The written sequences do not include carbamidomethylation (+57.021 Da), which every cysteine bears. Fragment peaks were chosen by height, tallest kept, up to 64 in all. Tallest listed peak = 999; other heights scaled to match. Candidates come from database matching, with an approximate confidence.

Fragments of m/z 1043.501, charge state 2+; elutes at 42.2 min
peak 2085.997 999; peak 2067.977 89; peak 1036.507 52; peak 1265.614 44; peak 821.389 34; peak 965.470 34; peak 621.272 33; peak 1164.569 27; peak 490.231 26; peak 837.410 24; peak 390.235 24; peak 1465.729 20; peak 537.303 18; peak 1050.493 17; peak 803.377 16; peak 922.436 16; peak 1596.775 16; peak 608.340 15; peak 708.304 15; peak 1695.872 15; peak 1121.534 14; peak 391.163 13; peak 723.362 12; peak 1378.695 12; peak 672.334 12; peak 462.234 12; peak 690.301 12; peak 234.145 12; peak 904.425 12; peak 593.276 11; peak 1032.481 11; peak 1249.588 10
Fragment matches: 234.145 = y2 | 390.235 = y4 | 537.303 = y5 | 608.340 = y6 | 723.362 = y7 | 837.410 = y8 | 965.470 = y9 | 1036.507 = y10 | 1164.569 = y11 | 1265.614 = y12 | 1378.695 = y13 | 1465.729 = y14 | 1596.775 = y15 | 391.163 = b4 | 490.231 = b5 | 621.272 = b6 | 708.304 = b7 | 821.389 = b8 | 922.436 = b9 | 1050.493 = b10 | 1121.534 = b11 | 1249.588 = b12 | 803.377 = b8-18 | 904.425 = b9-18 | 1032.481 = b10-18 | 462.234 = a5 | 593.276 = a6 | 2085.997 = parent
Proposed peptide: FGGEVMSLTQAQNDAFGVSK
Confidence: near certain
Mods: none
Formula: C90H140N24O31S
Calculated mass: 2084.9837 Da
Matched intensity: 92%
Protein's organism: Flavobacterium johnsoniae
Observed mass: 2084.987 Da

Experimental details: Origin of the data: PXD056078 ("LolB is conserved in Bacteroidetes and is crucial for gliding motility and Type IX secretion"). Sample species: Flavobacterium johnsoniae. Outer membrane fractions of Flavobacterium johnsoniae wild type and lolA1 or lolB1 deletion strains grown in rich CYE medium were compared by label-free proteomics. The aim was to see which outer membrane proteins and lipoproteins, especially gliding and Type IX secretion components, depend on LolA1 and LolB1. Proteins were subjected to digestion with trypsin. For these measurements the instrument was timsTOF Pro.